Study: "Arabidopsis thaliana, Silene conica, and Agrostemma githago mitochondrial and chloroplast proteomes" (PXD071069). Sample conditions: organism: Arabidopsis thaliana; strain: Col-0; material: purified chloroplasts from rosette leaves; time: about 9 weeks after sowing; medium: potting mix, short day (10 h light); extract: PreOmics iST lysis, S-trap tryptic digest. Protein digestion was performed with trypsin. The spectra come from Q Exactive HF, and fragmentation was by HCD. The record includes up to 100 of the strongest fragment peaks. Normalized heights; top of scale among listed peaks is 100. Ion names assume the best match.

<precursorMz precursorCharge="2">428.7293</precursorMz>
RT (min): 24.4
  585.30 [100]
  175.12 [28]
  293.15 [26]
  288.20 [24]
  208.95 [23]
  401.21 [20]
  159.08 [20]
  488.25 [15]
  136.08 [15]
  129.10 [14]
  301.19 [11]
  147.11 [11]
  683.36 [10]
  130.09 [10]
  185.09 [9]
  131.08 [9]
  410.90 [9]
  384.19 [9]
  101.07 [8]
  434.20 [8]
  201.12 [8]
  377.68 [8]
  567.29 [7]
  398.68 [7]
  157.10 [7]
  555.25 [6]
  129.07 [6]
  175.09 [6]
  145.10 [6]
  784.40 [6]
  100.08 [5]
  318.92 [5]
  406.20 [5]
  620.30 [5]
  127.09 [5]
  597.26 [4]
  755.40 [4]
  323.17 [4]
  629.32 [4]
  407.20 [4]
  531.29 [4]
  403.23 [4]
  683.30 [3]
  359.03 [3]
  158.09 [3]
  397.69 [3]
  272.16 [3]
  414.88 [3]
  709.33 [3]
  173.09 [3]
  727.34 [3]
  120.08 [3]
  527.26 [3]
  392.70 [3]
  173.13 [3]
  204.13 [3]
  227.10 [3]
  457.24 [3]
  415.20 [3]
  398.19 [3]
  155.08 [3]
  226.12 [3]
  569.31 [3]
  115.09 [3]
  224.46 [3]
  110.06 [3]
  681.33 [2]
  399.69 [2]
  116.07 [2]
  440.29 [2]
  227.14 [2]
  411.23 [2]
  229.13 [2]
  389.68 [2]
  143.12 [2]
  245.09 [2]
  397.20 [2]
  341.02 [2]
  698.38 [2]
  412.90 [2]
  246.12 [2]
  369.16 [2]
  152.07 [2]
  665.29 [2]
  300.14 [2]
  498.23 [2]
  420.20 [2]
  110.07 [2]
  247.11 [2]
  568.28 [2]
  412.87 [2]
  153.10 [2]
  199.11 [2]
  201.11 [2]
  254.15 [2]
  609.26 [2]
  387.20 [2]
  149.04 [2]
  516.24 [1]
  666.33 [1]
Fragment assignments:
175.12  y(1) +R
401.21  y(3) +PE
488.25  y(4) +S
585.30  y(5) +P
293.15  y(5)(2+)
698.38  y(6) +L
755.40  y(7) +G
159.08  b(2) +TG
272.16  b(3) +L
158.09  y(1)-NH3
384.19  y(3)-NH3
567.29  y(5)-H2O
568.28  y(5)-NH3
254.15  b(3)-H2O
131.08  a(2)
Proposed peptide: TGLPSPER
Estimated confidence: 99%
Matched intensity: 39% | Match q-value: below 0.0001 | Precursor neutral mass: 855.444 Da | Order taken from the database: P6-E7